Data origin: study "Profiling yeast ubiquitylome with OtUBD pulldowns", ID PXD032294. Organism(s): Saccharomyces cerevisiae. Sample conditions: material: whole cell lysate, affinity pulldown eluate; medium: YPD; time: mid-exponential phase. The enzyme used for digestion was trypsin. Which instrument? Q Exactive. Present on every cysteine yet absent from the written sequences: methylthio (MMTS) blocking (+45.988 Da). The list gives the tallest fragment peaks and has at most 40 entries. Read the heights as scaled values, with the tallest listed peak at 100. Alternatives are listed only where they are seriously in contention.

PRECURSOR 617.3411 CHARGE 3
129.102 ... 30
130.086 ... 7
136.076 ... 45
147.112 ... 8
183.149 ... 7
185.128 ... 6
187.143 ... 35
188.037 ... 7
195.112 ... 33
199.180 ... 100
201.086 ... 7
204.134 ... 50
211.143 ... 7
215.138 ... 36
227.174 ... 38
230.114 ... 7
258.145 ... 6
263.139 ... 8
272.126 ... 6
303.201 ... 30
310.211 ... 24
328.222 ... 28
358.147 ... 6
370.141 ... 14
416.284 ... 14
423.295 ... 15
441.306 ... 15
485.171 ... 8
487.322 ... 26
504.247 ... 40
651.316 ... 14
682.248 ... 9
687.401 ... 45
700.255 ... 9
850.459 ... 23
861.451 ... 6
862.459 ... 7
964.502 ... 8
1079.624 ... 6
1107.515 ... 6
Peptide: IITLLGM(+15.99)QNYAEALVGK (confidence 0.99)
PTMs: oxidation on M7; Elemental formula: C83H140N20O25S; Theoretical neutral mass: 1849.0019 Da; Matched intensity: 74%; Backbone bonds with an ion: 11 of 16; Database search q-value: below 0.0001; From protein: ATP-dependent permease PDR12 (PDR12, Q02785); Species: Saccharomyces cerevisiae; Observed mass: 1849.001 Da; Order taken from the database: L5-Q8, A11-E12
Peak annotations:
147.112 → y1
204.134 → y2
303.201 → y3
416.284 → y4
487.322 → y5
687.401 → y7
850.459 → y8
964.502 → y9
227.174 → b2
328.222 → b3
441.306 → b4
129.102 → y1-H2O
130.086 → y1-NH3
310.211 → b3-H2O
423.295 → b4-H2O
199.180 → a2
185.128 → internal AL
187.143 → internal IT-CO
201.086 → internal AE
215.138 → internal IT
136.076 → immonium Y